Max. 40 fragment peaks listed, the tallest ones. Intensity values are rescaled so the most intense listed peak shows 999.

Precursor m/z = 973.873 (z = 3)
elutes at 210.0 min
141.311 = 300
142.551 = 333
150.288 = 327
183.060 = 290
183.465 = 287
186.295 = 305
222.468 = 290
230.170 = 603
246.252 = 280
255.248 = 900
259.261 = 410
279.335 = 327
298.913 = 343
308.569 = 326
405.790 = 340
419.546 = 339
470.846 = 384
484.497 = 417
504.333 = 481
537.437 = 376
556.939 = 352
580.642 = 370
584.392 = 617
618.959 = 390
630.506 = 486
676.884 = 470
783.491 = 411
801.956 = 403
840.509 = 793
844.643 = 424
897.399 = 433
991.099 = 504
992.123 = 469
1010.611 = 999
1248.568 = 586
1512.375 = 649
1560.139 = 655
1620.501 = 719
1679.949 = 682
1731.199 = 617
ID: [+229.1629]-IGIAAQGIGIAQASLEC[+57.0215]AIDYAQK[+229.1629]
ID confidence: low
Measured neutral mass: 2918.597 Da
Ion assignments: {"y2": 504.33, "b4": 584.39, "b6": 783.49, "b7": 840.51, "b9": 1010.61, "tag ion": 230.17}

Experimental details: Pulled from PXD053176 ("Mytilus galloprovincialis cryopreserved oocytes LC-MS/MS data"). This one is from Mytilus galloprovincialis. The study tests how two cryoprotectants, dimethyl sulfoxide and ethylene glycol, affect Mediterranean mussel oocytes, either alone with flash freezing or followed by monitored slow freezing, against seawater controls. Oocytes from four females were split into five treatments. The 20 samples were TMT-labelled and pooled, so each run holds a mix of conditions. Sample details: material: oocytes; multiplexed conditions: seawater control, DMSO 1.5 M, ethylene glycol 1.5 M, each cryoprotectant with flash freezing or monitored slow freezing; fraction: 7. Proteolysis: trypsin. Instrument of acquisition: LTQ Orbitrap Elite.